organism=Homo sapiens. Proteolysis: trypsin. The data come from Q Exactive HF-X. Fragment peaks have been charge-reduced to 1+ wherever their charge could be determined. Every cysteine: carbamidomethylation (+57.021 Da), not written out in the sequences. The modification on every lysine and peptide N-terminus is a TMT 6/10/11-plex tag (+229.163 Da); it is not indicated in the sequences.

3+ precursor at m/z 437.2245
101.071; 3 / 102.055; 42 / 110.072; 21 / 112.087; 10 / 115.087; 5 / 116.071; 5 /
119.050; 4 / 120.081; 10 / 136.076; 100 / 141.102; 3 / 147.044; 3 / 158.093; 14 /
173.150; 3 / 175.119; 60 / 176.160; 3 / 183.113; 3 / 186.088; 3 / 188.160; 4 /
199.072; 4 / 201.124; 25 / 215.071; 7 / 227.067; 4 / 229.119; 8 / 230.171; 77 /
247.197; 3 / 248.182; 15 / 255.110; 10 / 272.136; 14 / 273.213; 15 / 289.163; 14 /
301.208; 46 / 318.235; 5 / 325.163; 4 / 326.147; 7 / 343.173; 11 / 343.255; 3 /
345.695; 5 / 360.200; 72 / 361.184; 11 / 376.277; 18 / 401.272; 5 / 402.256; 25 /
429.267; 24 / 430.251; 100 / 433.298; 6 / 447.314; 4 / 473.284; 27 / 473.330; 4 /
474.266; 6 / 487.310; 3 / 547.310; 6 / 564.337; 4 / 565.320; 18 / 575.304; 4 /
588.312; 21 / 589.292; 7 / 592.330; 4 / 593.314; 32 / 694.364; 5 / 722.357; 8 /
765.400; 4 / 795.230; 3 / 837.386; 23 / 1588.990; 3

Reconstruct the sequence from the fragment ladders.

Given a precursor m/z of 437.2245 and a charge of 3+, the neutral mass equals 1308.652 Da.

y series, C-terminal end first, starting from the mass of water plus a proton (19.018):
y1 175.119: +156.101 = R
y2 289.163: +114.044 = N
y3 360.200: +71.037 = A
y4 473.284: +113.084 = L/I
y5 588.312: +115.028 = D
Beyond the last y ion, up to the whole peptide (MH+): 721.35 = an unassigned stretch

b-ion ladder, read starting at the N-terminus, from a single proton (1.007):
b1 301.208: +300.201 = A with the terminal +229.16
b2 430.251: +129.043 = a mass that would fit E
b3 593.314: +163.063 = Y
b4 722.357: +129.043 = E
b5 837.386: +115.029 = D

Together the steps give A[129.043 Da]YEDLANR, with each open stretch written as its mass. L is written for L/I.

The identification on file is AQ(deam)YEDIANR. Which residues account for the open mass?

The gap of 129.043 is Q(deam), calculated 129.043.
Total: 1308.651 Da calculated, 1308.652 Da from the precursor.

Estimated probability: 98%
Peak identities: 175.119 = y(1); 289.163 = y(2); 360.200 = y(3); 473.284 = y(4); 588.312 = y(5); 301.208 = b(1); 430.251 = b(2); 593.314 = b(3); 722.357 = b(4); 837.386 = b(5); 158.093 = y(1)-NH3; 272.136 = y(2)-NH3; 343.173 = y(3)-NH3; 575.304 = b(3)-H2O; 273.213 = a(1); 402.256 = a(2); 565.320 = a(3); 694.364 = a(4); 186.088 = int. AN; 201.124 = int. DI-CO; 229.119 = int. DI; 102.055 = E immonium; 112.087 = R-NH3 immonium; 136.076 = Y immonium; 230.171 = intact tag